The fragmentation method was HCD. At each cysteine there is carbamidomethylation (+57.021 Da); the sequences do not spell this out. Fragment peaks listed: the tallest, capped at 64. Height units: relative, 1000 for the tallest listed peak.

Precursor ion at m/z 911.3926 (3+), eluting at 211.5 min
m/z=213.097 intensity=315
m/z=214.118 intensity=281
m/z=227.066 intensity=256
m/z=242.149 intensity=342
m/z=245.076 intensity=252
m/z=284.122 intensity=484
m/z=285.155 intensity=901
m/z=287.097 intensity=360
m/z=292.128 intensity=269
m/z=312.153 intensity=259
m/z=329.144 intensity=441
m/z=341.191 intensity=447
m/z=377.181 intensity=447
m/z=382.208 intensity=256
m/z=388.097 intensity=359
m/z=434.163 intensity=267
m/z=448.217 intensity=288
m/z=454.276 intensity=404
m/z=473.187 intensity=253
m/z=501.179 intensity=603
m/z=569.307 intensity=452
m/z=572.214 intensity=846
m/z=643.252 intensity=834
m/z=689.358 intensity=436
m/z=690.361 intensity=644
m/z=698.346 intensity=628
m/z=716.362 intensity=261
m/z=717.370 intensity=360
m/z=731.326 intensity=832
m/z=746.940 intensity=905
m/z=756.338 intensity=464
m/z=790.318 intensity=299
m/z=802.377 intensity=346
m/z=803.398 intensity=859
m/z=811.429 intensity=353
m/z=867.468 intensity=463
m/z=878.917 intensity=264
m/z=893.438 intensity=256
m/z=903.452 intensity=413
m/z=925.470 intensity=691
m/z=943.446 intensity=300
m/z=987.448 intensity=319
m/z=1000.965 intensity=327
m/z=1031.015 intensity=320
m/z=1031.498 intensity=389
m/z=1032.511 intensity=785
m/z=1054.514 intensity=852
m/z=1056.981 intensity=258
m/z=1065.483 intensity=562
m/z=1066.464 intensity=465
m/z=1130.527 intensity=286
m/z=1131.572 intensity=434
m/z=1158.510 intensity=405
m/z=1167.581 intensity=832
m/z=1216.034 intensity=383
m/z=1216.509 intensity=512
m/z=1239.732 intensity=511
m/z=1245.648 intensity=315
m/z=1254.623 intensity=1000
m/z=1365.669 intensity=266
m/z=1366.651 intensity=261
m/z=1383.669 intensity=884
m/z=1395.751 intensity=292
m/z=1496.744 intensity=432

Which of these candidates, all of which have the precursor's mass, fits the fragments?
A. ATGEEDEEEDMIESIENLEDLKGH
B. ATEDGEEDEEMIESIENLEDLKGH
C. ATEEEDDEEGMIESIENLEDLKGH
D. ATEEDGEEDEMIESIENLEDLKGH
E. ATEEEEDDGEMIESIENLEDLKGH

B, namely ATEDGEEDEEMIESIENLEDLKGH.

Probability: 0.99
What each peak is:
213.097,y_2+
284.122,b_3-H2O+
285.155,y_5++
341.191,y_3+
454.276,y_4+
569.307,y_5+
698.346,y_6+
811.429,y_7+
878.917,y_15++
925.470,y_8+
943.446,y_16++
1000.965,y_17++
1054.514,y_9+
1056.981,y_18-NH3++
1065.483,y_18++
1158.510,y_20++
1167.581,y_10+
1216.034,y_21++
1254.623,y_11+
1365.669,y_12-H2O+
1366.651,y_12-NH3+
1383.669,y_12+
1496.744,y_13+